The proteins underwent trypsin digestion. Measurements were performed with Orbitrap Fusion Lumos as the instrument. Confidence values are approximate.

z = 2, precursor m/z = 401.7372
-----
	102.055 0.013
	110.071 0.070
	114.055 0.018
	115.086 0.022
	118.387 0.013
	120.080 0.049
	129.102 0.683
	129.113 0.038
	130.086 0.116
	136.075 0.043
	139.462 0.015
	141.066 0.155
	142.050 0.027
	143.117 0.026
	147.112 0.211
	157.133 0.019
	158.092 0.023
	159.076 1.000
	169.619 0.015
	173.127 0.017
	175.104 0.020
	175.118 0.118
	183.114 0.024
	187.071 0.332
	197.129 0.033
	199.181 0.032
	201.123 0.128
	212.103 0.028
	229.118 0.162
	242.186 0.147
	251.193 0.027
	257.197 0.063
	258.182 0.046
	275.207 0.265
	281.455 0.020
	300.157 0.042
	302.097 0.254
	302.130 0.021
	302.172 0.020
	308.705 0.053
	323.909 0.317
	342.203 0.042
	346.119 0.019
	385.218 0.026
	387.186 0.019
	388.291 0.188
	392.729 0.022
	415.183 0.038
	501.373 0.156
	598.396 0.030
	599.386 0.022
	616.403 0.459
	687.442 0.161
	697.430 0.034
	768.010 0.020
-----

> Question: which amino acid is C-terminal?
K, lysine.

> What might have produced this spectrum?
DADLLKK
P(correct): 0.99

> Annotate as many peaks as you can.
m/z 147.112: y1
m/z 275.207: y2
m/z 388.291: y3
m/z 501.373: y4
m/z 251.193: y4^2+
m/z 616.403: y5
m/z 308.705: y5^2+
m/z 687.442: y6
m/z 187.071: b2
m/z 302.097: b3
m/z 415.183: b4
m/z 129.102: y1-18
m/z 130.086: y1-17
m/z 257.197: y2-18
m/z 258.182: y2-17
m/z 598.396: y5-18
m/z 159.076: a2
m/z 387.186: a4
m/z 392.729: p-18^2+
m/z 201.123: int DL-28
m/z 229.118: int DL
m/z 242.186: int LK
m/z 300.157: int ADL
m/z 342.203: int DLL

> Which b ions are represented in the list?
b2, b3 and b4.

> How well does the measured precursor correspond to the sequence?
m/z (calc) = 401.7371; error = +0.3 ppm.